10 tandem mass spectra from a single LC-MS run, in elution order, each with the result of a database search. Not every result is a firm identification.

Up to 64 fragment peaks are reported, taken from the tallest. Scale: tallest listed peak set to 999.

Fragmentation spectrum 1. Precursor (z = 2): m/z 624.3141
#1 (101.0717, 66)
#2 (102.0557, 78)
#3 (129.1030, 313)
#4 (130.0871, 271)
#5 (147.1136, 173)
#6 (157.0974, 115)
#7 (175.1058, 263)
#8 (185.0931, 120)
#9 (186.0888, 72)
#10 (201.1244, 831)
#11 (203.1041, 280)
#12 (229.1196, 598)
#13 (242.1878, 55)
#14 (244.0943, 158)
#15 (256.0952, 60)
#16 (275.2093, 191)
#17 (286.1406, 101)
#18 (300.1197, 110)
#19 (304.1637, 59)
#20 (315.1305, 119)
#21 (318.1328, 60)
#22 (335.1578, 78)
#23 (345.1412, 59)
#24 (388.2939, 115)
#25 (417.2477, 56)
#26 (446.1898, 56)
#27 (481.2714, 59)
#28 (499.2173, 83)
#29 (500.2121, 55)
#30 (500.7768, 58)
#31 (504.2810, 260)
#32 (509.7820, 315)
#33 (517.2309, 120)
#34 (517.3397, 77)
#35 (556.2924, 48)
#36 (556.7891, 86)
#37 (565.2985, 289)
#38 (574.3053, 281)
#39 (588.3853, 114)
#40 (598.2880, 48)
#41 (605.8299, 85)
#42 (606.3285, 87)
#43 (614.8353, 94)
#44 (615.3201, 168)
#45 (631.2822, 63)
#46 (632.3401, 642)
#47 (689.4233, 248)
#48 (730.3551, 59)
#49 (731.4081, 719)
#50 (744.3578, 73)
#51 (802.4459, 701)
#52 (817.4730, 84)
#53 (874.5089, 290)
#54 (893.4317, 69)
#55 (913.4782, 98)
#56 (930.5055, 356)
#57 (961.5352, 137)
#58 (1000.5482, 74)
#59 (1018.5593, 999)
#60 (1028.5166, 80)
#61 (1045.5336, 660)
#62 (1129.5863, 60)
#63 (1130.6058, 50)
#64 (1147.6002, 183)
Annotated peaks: 201.1244 internal SI, 731.4081 y(6), 802.4459 y(7), 1045.5336 y(9), 632.3401 y(5), 930.5055 y(8), 203.1041 b(2), 504.2810 y(4), 244.0943 internal DQ, 185.0931 b(2)-H2O, 517.2309 b(5), 315.1305 internal DQA, 300.1197 b(3)-H2O, 913.4782 y(8)-NH3, 499.2173 b(5)-H2O, 1028.5166 y(9)-NH3, 102.0557 imm E, 744.3578 b(7), 101.0717 imm Q, 318.1328 b(3), 345.1412 internal TDQ, 304.1637 y(2), 417.2477 y(3), 446.1898 b(4), 598.2880 b(6)-H2O
Possible peptides:
- TTDQAVQSIER: 0.90
Elemental formula: C50H86N16O21
Bonds covered: 8 of 10
From protein: Glycerol operon regulatory protein (DEACI_1404, A0A8S0XBC8)
Protein positions: 5-15
Taxon: Acididesulfobacillus acetoxydans
Stretches of unproven order: E10-R11

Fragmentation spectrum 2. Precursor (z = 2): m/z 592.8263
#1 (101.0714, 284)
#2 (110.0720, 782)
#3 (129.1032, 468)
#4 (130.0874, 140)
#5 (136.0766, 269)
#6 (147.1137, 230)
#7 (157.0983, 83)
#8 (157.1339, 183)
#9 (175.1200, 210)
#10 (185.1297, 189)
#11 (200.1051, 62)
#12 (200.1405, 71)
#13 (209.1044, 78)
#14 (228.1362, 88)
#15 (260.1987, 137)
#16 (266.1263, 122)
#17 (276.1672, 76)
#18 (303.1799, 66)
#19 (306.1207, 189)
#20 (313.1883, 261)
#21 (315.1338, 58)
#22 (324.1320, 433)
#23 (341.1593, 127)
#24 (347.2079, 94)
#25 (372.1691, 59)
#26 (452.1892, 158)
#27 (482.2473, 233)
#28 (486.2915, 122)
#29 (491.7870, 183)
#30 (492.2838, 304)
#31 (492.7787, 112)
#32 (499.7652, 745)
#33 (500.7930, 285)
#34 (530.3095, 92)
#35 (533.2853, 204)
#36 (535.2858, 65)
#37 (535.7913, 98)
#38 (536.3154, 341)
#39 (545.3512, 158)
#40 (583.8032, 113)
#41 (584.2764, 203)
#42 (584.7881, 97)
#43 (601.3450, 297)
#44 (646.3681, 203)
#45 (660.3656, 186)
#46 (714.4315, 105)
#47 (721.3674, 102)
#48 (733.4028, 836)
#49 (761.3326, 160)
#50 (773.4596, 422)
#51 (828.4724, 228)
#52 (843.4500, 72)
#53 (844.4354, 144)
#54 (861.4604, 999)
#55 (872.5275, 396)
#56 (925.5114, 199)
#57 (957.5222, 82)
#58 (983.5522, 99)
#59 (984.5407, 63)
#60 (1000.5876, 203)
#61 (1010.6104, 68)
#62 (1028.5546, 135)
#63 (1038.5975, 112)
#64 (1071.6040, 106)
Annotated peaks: 129.1032 a(2), 601.3450 y(5), 101.0714 imm Q, 828.4724 y(7), 175.1200 y(1), 1028.5546 y(9), 714.4315 y(6), 530.3095 y(4), 228.1362 b(3), 157.0983 b(2), 957.5222 y(8), 200.1405 a(3), 303.1799 y(2)
Possible peptides:
- GVAENLAQVQR: 0.90
Elemental formula: C49H85N17O17
Bonds covered: 8 of 10
From protein: Pyridoxal phosphate homeostasis protein (DEACI_0174, A0A8S0VYB7)
Protein positions: 2-12
Taxon: Acididesulfobacillus acetoxydans
Stretches of unproven order: G1-V2, Q8-V9
Another precursor seems to contribute: DAHQSLWATR, 2+, precursor 592.80. Ions: 276.1672 y(2), 324.1320 b(3), 347.2079 y(3), 452.1892 b(4), 533.2853 y(4), 646.3681 y(5), 733.4028 y(6), 861.4604 y(7)

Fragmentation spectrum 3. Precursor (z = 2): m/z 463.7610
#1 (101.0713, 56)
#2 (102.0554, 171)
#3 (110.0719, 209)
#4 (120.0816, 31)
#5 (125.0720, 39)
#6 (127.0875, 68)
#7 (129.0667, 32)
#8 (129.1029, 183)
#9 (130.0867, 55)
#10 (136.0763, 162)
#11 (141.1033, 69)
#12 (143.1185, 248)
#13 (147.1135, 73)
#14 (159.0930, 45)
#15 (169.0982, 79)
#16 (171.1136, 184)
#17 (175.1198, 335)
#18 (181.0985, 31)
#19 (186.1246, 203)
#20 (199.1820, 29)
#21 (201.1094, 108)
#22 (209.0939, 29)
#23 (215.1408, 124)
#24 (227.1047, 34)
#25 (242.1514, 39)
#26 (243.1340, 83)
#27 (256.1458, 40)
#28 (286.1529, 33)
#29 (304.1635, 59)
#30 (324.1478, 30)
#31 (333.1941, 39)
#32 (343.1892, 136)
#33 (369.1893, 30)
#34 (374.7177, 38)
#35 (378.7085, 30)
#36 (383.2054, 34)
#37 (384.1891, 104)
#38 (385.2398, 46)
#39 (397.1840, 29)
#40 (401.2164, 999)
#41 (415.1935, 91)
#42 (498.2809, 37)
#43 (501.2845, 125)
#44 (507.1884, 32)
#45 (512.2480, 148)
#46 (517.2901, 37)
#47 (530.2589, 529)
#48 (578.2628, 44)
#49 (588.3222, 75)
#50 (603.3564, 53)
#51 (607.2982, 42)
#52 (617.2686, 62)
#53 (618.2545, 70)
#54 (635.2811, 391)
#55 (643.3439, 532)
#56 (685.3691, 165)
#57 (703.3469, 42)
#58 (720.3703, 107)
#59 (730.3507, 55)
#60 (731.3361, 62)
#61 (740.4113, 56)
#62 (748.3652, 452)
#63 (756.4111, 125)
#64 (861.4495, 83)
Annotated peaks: 143.1185 a(2), 171.1136 b(2), 129.1029 y(1)-H2O, 685.3691 y(6), 343.1892 y(6)^2, 756.4111 y(7), 501.2845 y(4), 588.3222 y(5), 147.1135 y(1), 130.0867 y(1)-NH3, 159.0930 imm W, 333.1941 y(2), 242.1514 b(3), 286.1529 y(5)-NH3^2, 378.7085 y(7)^2
Possible peptides:
- GIAPSPAWK: 0.99
Elemental formula: C44H67N11O11
Bonds covered: 6 of 8
From protein: Penicillin binding protein transpeptidase domain (DEACI_0057, A0A8S0Y1E3)
Protein positions: 455-463
Taxon: Acididesulfobacillus acetoxydans
Stretches of unproven order: G1-I2, P6-A7
Another precursor seems to contribute: KNGDYGLLEPER, 3+, precursor 464.24. Ions: 175.1198 y(1), 304.1635 y(2), 401.2164 y(3), 415.1935 b(4), 530.2589 y(4), 578.2628 b(5), 635.2811 b(6), 643.3439 y(5), 748.3652 b(7), 861.4495 b(8)

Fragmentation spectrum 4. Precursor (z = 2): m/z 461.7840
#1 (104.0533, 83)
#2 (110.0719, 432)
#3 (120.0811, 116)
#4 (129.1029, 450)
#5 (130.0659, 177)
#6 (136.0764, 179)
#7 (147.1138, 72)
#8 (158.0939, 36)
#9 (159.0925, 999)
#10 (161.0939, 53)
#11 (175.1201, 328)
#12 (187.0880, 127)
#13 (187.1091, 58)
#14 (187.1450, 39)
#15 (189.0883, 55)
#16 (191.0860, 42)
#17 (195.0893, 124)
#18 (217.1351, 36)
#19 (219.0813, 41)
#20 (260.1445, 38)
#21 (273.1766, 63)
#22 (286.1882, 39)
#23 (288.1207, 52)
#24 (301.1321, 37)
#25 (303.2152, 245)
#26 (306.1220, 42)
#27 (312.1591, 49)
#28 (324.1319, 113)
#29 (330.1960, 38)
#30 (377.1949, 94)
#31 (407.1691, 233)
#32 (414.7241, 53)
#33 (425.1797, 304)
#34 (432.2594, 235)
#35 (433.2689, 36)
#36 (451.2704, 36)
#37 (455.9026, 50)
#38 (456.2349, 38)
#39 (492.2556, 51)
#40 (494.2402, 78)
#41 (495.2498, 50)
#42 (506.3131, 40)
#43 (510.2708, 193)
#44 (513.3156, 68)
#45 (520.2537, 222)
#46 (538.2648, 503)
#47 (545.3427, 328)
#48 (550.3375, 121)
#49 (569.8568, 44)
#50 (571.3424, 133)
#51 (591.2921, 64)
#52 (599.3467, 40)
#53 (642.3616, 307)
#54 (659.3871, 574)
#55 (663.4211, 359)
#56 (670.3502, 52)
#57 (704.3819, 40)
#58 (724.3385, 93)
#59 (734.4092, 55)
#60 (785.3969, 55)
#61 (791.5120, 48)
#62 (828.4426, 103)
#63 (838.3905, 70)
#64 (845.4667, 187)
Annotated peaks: 663.4211 y(5), 175.1201 y(1), 136.0764 imm Y, 550.3375 y(4), 104.0533 imm M, 791.5120 y(6), 260.1445 b(2), 451.2704 y(3), 158.0939 y(1)-NH3
Possible peptides:
- MKLVYIR: 0.90
Elemental formula: C43H75N11O9S
Bonds covered: 5 of 6
From protein: Uncharacterized protein (DEACI_1824, A0A8S0WXV8)
Protein positions: 1-7
Taxon: Acididesulfobacillus acetoxydans
Stretches of unproven order: Y5-I6
Another precursor seems to contribute: HGETLWNLEKR, 3+, precursor 461.58. Ions: 195.0893 b(2), 303.2152 y(2), 324.1319 b(3), 425.1797 b(4), 432.2594 y(3), 538.2648 b(5), 545.3427 y(4), 659.3871 y(5), 838.3905 b(7), 845.4667 y(6)

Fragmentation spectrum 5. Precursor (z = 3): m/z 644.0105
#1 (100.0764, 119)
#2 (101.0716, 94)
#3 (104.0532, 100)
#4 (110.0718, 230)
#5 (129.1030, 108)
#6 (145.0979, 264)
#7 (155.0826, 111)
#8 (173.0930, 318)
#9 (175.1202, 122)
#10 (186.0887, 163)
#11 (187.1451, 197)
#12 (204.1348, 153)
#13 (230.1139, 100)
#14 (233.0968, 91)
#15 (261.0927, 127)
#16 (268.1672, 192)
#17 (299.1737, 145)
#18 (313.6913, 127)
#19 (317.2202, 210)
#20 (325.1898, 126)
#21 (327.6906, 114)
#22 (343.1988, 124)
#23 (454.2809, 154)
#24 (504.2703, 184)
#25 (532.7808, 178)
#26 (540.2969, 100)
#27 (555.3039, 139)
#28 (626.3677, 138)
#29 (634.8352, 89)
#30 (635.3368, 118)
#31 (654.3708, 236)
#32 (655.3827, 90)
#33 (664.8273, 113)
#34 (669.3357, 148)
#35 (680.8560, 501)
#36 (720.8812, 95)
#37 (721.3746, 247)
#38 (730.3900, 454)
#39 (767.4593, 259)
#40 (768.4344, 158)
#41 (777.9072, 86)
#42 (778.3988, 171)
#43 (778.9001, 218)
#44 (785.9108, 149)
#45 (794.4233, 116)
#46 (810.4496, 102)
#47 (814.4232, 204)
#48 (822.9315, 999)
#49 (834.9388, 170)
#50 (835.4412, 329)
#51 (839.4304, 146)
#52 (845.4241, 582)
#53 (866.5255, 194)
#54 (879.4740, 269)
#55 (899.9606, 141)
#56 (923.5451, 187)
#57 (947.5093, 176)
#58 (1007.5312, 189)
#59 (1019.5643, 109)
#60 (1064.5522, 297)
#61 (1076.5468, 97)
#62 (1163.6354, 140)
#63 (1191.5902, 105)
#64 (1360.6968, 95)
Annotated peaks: 822.9315 y(15)^2, 680.8560 y(12)^2, 730.3900 y(13)^2, 173.0930 b(2), 879.4740 y(16)^2, 145.0979 a(2), 110.0718 imm H, 317.2202 y(3), 814.4232 y(15)-NH3^2, 268.1672 b(3)-H2O, 947.5093 y(8), 186.0887 internal GQ, 454.2809 y(4), 204.1348 y(2), 785.9108 y(14)-NH3^2, 299.1737 internal IGQ, 325.1898 b(4)-H2O, 343.1988 b(4), 794.4233 y(14)^2, 155.0826 b(2)-H2O, 129.1030 y(1)-H2O, 810.4496 y(7), 1076.5468 y(9), 1360.6968 y(12), 101.0716 imm Q
Possible peptides:
- ATIGQVGNLEHENIHLGK: 0.99
Elemental formula: C83H136N26O27
Bonds covered: 11 of 17
From protein: Large ribosomal subunit protein uL2 (rplB, A0A8S0WLR4)
Protein positions: 190-207
Taxon: Acididesulfobacillus acetoxydans
Stretches of unproven order: A1-T2, G7-L9, E12-I14, G17-K18
Another precursor seems to contribute: IRGNNVLVGPAAVEHLDR, 3+, precursor 644.03. Ions: 175.1202 y(1), 555.3039 b(5), 654.3708 b(6), 669.3357 y(5), 767.4593 b(7), 866.5255 b(8), 923.5451 b(9), 1007.5312 y(9), 1064.5522 y(10)

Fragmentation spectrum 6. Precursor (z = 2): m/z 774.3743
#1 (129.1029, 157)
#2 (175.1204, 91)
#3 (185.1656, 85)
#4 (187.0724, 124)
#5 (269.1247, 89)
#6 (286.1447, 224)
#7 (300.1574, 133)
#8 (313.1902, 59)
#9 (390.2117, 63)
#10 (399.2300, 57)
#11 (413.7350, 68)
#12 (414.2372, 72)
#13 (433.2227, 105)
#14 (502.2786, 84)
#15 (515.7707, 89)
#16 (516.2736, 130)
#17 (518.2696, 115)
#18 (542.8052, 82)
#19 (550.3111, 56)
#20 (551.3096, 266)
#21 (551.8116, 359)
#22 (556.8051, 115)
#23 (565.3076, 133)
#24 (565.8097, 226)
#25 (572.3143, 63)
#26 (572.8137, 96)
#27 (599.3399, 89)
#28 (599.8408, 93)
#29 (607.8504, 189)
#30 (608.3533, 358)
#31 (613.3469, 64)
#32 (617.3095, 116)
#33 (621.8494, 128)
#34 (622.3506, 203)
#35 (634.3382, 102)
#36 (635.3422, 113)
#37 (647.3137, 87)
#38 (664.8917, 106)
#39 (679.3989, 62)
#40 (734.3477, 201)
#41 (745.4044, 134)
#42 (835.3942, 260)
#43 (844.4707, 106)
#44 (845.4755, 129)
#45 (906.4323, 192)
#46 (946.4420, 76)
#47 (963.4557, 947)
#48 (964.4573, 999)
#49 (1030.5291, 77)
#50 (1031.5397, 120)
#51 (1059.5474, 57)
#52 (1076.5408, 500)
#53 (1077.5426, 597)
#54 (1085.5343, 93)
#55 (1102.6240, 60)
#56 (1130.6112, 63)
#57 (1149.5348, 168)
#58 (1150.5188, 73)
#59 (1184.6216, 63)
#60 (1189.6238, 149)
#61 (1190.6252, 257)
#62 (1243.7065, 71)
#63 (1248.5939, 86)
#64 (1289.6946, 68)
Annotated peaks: 1149.5348 y(10), 300.1574 b(3), 187.0724 b(2), 1085.5343 y(10)-CH4SO, 175.1204 y(1), 1248.5939 y(11), 399.2300 b(4)
Possible peptides:
- DAIVNDDDM[Oxidation]IAALR: 0.90
Elemental formula: C63H106N18O25S
Bonds covered: 4 of 13
From protein: D-3-phosphoglycerate dehydrogenase (DEACI_0272, A0A8S0XAA9)
Protein positions: 230-243
Taxon: Acididesulfobacillus acetoxydans
Stretches of unproven order: D1-A2, N5-L13
Another precursor seems to contribute: ERFPSKVGEVILGATSEQGGTR, 3+, precursor 773.41. Ions: 390.2117 y(4), 433.2227 b(3), 518.2696 y(5), 617.3095 b(5), 647.3137 y(6), 734.3477 y(7), 745.4044 b(6), 835.3942 y(8), 844.4707 b(7), 906.4323 y(9), 963.4557 y(10), 1076.5408 y(11), 1189.6238 y(12)

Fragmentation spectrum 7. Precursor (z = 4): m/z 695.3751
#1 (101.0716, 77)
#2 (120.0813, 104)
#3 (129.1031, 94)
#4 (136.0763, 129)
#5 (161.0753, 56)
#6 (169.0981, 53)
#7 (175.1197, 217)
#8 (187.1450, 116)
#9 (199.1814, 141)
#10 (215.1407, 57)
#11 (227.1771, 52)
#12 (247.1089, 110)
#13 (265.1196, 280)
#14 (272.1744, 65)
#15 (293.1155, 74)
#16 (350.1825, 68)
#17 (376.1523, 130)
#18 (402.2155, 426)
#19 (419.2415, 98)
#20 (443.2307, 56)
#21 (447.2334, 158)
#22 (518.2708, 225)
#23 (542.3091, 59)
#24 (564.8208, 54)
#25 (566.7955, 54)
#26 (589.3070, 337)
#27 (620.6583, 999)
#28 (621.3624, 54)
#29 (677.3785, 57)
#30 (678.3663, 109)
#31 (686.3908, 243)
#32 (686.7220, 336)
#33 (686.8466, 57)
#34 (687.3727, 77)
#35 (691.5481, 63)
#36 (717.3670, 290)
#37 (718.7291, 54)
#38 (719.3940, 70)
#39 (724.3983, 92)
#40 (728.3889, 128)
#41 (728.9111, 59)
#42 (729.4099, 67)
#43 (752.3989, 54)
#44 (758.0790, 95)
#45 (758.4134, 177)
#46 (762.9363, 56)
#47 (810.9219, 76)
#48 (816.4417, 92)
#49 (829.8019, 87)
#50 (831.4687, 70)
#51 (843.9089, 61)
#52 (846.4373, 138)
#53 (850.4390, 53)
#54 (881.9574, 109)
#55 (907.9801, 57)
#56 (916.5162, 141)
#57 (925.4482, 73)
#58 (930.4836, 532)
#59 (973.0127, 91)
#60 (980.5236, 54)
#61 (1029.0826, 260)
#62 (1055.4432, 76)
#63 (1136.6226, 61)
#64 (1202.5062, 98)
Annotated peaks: 589.3070 y(6), 686.7220 y(20)^3+i, 717.3670 y(7), 265.1196 a(2), 1029.0826 y(20)^2, 686.3908 y(20)^3, 518.2708 y(5), 175.1197 y(1), 758.4134 y(22)^3+i, 447.2334 y(4), 916.5162 y(18)^2, 376.1523 b(3)-H2O, 136.0763 imm Y, 758.0790 y(22)^3, 816.4417 y(8), 724.3983 y(21)^3, 973.0127 b(18)-H2O^2, 101.0716 imm Q, 293.1155 b(2), 831.4687 y(16)^2, 350.1825 y(7)-H2O^2, 1136.6226 y(22)^2, 762.9363 y(15)^2
Possible peptides:
- EYTLTNPQGLHARPASLLVQAAGQSR: 0.99
Elemental formula: C120H196N38O38
Bonds covered: 13 of 25
From protein: Phosphocarrier protein HPr (DEACI_3464, A0A8S0VYH7)
Protein positions: 5-30
Taxon: Acididesulfobacillus acetoxydans
Stretches of unproven order: E1-Y2, T3-L4, P7-Q8, G9-L10, A12-L18, G23-S25

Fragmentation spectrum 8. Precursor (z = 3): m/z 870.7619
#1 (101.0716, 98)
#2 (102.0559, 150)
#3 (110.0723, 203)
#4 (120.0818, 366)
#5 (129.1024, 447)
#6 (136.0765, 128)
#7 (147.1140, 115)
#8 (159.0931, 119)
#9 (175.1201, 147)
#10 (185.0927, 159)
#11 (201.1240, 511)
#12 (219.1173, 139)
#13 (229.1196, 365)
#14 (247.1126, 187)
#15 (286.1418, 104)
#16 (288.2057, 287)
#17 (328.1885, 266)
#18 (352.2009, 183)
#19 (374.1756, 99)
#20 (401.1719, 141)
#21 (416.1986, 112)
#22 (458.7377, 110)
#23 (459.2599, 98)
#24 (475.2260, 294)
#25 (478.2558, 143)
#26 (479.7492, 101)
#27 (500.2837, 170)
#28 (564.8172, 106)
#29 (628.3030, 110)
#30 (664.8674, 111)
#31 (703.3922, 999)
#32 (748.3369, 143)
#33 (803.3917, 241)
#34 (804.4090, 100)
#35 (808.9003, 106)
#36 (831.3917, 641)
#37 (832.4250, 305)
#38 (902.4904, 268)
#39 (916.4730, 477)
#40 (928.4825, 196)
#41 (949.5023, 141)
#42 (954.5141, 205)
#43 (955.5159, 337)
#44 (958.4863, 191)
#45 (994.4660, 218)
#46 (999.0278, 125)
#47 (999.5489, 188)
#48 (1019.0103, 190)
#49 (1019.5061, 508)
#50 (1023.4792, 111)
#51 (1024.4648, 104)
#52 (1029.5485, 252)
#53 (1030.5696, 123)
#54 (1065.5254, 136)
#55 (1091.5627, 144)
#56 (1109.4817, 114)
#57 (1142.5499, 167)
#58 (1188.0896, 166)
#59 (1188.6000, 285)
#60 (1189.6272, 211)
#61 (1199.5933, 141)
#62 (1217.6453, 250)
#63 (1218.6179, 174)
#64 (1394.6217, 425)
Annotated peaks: 703.3922 y(6), 201.1240 a(2), 120.0818 imm F, 229.1196 b(2), 832.4250 y(22)^3, 475.2260 b(4), 902.4904 y(8), 328.1885 b(3), 994.4660 b(18)-NH3^2, 110.0723 imm H, 1019.0103 y(18)^2, 352.2009 y(6)^2, 102.0559 imm E, 175.1201 y(1), 101.0716 imm Q
Possible peptides:
- DIVM[Oxidation]VPLMHDSPDELAQPFGQVR: 0.90
Elemental formula: C114H180N30O36S2
Bonds covered: 8 of 22
From protein: nitrate reductase (quinone) (DEACI_1355, A0A8S0WF62)
Protein positions: 837-859
Taxon: Acididesulfobacillus acetoxydans
Stretches of unproven order: P6-L15, A16-Q17, P18-V22

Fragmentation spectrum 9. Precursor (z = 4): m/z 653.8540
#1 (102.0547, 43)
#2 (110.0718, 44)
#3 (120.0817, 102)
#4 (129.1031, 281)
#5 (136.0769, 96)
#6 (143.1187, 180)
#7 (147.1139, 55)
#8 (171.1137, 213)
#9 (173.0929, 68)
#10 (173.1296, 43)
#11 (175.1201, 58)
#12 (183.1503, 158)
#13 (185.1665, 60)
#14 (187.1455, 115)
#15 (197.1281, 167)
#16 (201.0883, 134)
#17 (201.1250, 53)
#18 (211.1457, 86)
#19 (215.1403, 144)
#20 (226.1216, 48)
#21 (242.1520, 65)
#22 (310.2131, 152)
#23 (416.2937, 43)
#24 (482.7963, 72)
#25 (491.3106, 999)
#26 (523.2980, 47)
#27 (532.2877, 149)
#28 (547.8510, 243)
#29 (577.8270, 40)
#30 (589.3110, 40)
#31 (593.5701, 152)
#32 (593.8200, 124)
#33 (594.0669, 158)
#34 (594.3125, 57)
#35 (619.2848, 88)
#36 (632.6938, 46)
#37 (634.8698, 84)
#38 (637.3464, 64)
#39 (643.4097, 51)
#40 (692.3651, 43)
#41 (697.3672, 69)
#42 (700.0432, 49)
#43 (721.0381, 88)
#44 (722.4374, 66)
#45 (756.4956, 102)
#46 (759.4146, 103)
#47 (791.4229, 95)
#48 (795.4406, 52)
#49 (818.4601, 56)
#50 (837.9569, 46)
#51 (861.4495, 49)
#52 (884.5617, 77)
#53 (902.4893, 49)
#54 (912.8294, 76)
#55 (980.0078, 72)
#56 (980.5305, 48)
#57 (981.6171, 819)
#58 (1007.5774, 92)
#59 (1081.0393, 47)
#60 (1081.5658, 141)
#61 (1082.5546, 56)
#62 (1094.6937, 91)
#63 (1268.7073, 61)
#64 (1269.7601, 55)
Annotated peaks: 171.1137 b(2), 143.1187 a(2), 594.0669 y(21)^4+2i, 593.5701 y(21)^4, 593.8200 y(21)^4+i, 721.0381 y(19)^3, 634.8698 y(11)^2, 980.0078 y(17)^2, 242.1520 b(3), 1268.7073 y(11), 175.1201 y(1), 594.3125 y(21)^4+3i, 1081.0393 y(19)^2, 837.9569 y(14)^2, 416.2937 y(3), 577.8270 y(10)-NH3^2
Possible peptides:
- GLAPLSDGVQMM[Oxidation]KPIADLDDLLKR: 0.45
- GLAPLSDGVQM[Oxidation]MKPIADLDDLLKR: 0.40
From protein: fructose-bisphosphate aldolase (DEACI_0562, A0A8S0WYF7)
Protein positions: 117-140
Taxon: Acididesulfobacillus acetoxydans

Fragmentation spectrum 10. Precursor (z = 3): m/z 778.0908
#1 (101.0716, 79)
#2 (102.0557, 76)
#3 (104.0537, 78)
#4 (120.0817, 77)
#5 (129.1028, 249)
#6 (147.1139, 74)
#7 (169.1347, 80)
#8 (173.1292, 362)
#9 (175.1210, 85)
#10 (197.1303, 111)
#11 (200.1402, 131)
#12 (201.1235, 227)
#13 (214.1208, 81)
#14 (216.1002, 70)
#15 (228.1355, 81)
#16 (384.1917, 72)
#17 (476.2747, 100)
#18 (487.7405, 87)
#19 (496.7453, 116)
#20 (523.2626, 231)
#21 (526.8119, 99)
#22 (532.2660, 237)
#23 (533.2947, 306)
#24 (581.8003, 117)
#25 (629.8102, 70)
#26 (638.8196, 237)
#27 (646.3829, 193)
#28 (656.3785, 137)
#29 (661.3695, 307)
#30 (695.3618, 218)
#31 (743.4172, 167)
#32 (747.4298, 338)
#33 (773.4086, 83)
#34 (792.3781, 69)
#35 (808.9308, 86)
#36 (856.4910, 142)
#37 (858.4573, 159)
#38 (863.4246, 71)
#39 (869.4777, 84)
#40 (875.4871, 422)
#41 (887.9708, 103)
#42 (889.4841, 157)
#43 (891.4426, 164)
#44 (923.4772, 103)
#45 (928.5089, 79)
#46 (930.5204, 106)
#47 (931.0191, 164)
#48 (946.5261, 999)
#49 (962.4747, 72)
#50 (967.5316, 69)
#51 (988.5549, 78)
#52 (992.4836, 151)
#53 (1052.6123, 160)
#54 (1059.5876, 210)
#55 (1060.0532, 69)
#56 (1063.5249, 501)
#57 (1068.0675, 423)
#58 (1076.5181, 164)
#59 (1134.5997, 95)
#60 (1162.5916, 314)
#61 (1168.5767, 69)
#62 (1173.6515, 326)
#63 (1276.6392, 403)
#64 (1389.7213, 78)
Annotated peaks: 743.4172 y(7), 1052.6123 y(10), 856.4910 y(8), 656.3785 y(6), 526.8119 y(10)^2, 1134.5997 b(9)-NH3, 175.1210 y(1), 169.1347 b(3)-H2O^2, 120.0817 imm F, 102.0557 imm E
Possible peptides:
- LIKFEYDELEPVLSPAEALR: 0.90
Elemental formula: C108H170N24O33
Bonds covered: 5 of 19
From protein: Aldehyde oxidase and xanthine dehydrogenase, a/b hammerhead domain protein (DEACI_0286, A0A8S0WR06)
Protein positions: 275-294
Taxon: Acididesulfobacillus acetoxydans
Stretches of unproven order: L1-E10, P11-V12, P15-L19
Another precursor seems to contribute: SLGGSDRFATAVNIAQTLGSLEK, 3+, precursor 779.08. Ions: 147.1139 y(1), 201.1235 b(2), 476.2747 y(4), 533.2947 y(5), 646.3829 y(6), 747.4298 y(7), 875.4871 y(8), 891.4426 b(9), 946.5261 y(9), 992.4836 b(10), 1063.5249 b(11), 1162.5916 b(12), 1173.6515 y(11), 1276.6392 b(13), 1389.7213 b(14)

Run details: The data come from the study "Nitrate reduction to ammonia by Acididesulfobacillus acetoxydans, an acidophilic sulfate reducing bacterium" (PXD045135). The sample was sourced from Acididesulfobacillus acetoxydans. Protein digestion was performed with trypsin. Mass spectrometer Orbitrap Exploris 480, fragmentation HCD.